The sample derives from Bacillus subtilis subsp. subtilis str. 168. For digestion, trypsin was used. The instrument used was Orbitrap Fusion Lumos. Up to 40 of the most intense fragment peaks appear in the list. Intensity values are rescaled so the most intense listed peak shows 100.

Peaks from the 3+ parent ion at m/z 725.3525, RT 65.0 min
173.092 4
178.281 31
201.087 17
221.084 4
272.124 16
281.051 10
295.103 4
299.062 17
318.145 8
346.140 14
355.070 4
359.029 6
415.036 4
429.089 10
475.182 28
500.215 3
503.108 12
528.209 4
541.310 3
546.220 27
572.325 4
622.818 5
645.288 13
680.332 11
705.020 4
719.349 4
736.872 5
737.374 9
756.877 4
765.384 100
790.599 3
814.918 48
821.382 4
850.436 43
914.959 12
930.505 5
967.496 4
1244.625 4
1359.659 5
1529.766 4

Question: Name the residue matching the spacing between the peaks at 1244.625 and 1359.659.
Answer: The gap equals 115.034 and corresponds to aspartate (D), which has a residue mass of 115.027.

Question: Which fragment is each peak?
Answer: y4 (541.310); y7 (930.505); y10 (1244.625); y10²⁺ (622.818); y11 (1359.659); y11²⁺ (680.332); y12²⁺ (736.872); y13 (1529.766); y13²⁺ (765.384); y14²⁺ (814.918); y15²⁺ (850.436); y16²⁺ (914.959); b3 (346.140); b4 (475.182); b5 (546.220); b6 (645.288); y13-NH3²⁺ (756.877); b5-H2O (528.209); a3 (318.145); precursor-H2O³⁺ (719.349); AE-CO internal (173.092); AE internal (201.087); AEA internal (272.124); y12²⁺ isotope (737.374)

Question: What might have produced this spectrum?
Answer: (-17.03)-QYAEAVGLDADQLFEEHKK, probability 99%

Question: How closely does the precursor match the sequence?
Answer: The theoretical value, m/z 725.3515, yields a relative error of +1.3 ppm.